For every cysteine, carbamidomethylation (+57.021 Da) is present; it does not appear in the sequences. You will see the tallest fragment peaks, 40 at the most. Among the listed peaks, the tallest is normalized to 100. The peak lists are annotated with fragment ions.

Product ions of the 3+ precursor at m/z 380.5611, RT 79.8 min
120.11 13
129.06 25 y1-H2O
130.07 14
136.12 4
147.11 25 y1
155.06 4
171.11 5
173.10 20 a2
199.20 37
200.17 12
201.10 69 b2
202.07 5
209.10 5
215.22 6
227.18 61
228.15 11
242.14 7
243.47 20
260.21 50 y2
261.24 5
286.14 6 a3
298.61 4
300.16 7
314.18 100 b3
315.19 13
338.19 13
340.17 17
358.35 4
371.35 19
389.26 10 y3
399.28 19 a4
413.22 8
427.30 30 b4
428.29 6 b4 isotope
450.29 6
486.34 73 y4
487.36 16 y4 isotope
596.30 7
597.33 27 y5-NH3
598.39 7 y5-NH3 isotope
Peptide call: AELIVQPELK 99%
Elemental formula: C52H90N12O16; Theoretical neutral mass: 1138.6598 Da; Mass error: +1.5 ppm; Intensity explained: 61%; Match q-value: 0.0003; Organism: Homo sapiens; Neutral mass: 1138.661 Da; Residues whose order the peaks leave open: A1-E2, V5-Q6

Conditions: The sample was prepared from Homo sapiens. Experimental condition: material: neuron-derived exosomes from blood plasma; clinical group: Parkinson disease; extract: L1CAM immunocapture, S-trap tryptic digest. The proteins had been digested by trypsin. Spectra were recorded on Orbitrap Fusion using HCD fragmentation. Fragments were measured at unit resolution, so match them within 0.5 m/z.